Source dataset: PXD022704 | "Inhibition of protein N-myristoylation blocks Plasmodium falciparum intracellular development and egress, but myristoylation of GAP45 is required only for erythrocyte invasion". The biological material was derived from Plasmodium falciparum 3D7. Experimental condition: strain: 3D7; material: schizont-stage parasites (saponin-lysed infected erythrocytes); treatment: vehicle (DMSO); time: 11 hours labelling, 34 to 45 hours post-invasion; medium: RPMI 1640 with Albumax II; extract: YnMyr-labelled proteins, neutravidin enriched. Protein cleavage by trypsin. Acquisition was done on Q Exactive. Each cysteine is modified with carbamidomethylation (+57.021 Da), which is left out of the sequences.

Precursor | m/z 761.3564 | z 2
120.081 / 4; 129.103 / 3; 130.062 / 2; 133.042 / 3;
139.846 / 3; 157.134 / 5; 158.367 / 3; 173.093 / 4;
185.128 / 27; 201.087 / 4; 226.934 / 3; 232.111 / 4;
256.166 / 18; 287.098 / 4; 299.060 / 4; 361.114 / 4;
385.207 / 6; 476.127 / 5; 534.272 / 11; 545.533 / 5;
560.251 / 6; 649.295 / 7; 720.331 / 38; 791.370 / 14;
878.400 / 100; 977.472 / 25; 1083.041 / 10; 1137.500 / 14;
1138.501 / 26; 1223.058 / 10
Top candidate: IAAECVSAADNCLK
Conf.: 99%
PTMs: only the fixed ones | Intensity explained: 77% | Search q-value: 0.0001 | From protein: Alpha/beta-hydrolase, putative (PF3D7_1328500, A0A5K1K859) | Protein positions: 635-648 | Organism: Plasmodium falciparum | Observed mass: 1520.698 Da | Residues whose order the peaks leave open: I1-A2, N11-K14
Peaks accounted for:
| m/z | ion |
|---|---|
| 878.400 | y(8) |
| 720.331 | y(6) |
| 185.128 | b(2) |
| 977.472 | y(9) |
| 256.166 | b(3) |
| 1137.500 | y(10) |
| 791.370 | y(7) |
| 534.272 | y(4) |
| 649.295 | y(5) |
| 560.251 | y(10)-H2O(2+) |
| 385.207 | b(4) |
| 157.134 | a(2) |
| 361.114 | int AEC |
| 173.093 | int AE-CO |
| 201.087 | int AE |
| 129.103 | y(1)-H2O |
| 133.042 | imm(C(cam)) |